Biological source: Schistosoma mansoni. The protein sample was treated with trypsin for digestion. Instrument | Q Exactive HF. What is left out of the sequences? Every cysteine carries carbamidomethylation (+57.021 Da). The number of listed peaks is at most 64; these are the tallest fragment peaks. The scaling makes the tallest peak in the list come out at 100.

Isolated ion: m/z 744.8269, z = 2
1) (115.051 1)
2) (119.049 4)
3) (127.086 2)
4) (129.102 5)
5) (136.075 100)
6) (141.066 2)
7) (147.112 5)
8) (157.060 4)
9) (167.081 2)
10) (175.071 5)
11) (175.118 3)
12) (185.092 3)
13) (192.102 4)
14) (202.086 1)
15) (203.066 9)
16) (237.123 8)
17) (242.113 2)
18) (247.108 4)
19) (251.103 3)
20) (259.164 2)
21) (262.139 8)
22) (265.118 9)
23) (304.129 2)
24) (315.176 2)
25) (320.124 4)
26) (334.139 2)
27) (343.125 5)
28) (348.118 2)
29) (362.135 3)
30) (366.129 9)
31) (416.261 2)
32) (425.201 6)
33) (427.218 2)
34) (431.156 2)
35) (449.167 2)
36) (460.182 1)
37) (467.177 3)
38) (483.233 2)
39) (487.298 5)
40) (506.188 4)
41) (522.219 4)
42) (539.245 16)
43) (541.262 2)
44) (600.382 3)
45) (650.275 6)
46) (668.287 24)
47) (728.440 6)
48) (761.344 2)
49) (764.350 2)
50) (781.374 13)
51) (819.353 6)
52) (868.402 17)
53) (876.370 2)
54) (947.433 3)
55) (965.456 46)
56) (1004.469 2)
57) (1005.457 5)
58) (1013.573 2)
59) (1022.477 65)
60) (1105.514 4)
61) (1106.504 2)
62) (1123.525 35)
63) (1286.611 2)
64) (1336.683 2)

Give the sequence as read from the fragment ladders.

For precursor m/z 744.8269 and charge 2+: neutral mass 1487.639 Da.

The y-ion series, read from the C-terminus, with a start of 19.018 (water plus a proton):
y1 147.112: +128.094 = K
y2 262.139: +115.027 = D
y3 425.201: +163.062 = Y
y4 539.245: +114.044 = N
y5 668.287: +129.042 = E
y6 781.374: +113.087 = L/I
y7 868.402: +87.028 = S
y8 965.456: +97.054 = P
y9 1022.477: +57.021 = G
y10 1123.525: +101.048 = T
Last y ion to whole peptide (MH+): 365.12 = a gap (residues unknown)

b ions: N-terminus first, starting mass one proton (1.007):
b2 203.066: +202.059 = a gap (could be A + M, or D + S, in either order)
b3 366.129: +163.063 = Y
b4 467.177: +101.048 = T

Result: <gap 202.059>YTGPSLENYDK, incomplete where a mass is shown. Each L may be isoleucine.

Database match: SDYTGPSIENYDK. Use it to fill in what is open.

202.059 = SD (calculated 202.059)
The whole peptide comes to 1487.642 Da, against 1487.639 measured.

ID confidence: confident
Explained peaks:
y1-18: 129.102
Imm-Y: 136.075
y1: 147.112
PS-18 internal: 167.081
a2: 175.071
PS internal: 185.092
b2: 203.066
YT-28 internal: 237.123
GPS internal: 242.113
YT-18 internal: 247.108
y2: 262.139
YT internal: 265.118
b3-18: 348.118
b3: 366.129
y3: 425.201
PSIE internal: 427.218
b4-18: 449.167
b4: 467.177
y8(2+): 483.233
b5-18: 506.188
y4-17: 522.219
y4: 539.245
PSIEN internal: 541.262
y5-18: 650.275
y5: 668.287
y6-17: 764.350
y6: 781.374
y7: 868.402
y8: 965.456
y9-18: 1004.469
y9-17: 1005.457
y9: 1022.477
y10-18: 1105.514
y10-17: 1106.504
y10: 1123.525